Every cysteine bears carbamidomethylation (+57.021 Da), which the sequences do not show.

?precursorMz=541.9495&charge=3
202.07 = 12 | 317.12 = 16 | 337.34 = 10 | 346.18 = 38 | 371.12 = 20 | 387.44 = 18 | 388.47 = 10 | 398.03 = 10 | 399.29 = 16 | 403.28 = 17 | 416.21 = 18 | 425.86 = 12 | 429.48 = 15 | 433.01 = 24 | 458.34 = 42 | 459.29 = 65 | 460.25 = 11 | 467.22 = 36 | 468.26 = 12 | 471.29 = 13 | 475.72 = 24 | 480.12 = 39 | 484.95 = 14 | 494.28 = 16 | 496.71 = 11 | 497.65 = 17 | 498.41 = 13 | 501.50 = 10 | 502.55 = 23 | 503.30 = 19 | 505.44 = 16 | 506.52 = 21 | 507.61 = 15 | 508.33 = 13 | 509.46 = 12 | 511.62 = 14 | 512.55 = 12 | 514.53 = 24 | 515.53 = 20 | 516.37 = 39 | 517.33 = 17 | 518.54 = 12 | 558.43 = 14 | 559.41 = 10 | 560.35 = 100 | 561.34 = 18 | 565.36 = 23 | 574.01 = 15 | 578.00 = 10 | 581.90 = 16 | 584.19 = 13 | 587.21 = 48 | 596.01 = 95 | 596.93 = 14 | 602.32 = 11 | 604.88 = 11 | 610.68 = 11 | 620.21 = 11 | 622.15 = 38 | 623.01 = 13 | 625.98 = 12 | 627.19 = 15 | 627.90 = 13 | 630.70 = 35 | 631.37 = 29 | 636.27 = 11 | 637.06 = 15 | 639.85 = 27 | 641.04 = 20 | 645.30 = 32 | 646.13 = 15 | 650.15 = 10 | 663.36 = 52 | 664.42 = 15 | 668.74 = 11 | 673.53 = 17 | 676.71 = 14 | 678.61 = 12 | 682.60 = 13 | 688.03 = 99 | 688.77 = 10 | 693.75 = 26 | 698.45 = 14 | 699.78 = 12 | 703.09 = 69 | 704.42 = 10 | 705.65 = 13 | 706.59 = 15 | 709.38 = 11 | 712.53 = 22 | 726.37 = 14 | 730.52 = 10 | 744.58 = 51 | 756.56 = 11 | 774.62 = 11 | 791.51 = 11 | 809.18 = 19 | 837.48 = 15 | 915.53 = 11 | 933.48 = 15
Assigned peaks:
202.07: b2
317.12: b3
346.18: y3
416.21: b4
425.86: b8²⁺
459.29: y4
460.25: y4 iso1
467.22: b9-H2O²⁺
503.30: b5
560.35: y5
602.32: b6
604.88: y11²⁺
639.85: b12²⁺
673.53: y6
688.03: b13-H2O²⁺
Best candidate: SNDVSVFTTLTINGR
Estimated confidence: very strong
PTMs: none
Formula: C69H114N20O25
Monoisotopic mass: 1622.8264 Da
Protein match: Rap guanine nucleotide exchange factor 4 (Rapgef4, Q9EQZ6)
Position in protein: 725-739
Protein's organism: Mus musculus
Observed mass: 1622.827 Da
Order not shown by the fragments: S1-N2, F7-T8, N13-R15

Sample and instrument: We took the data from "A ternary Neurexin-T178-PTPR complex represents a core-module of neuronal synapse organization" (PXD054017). The study covers Mus musculus and Rattus norvegicus. The sample: material: brain membrane fraction; genotype: NRX3 knockout; treatment: affinity purification with anti-NRX3; method: Orbitrap Elite, CID top10. For digestion, trypsin was used. Dissociation method: CID. Expect fragment mass errors of up to 0.5 m/z.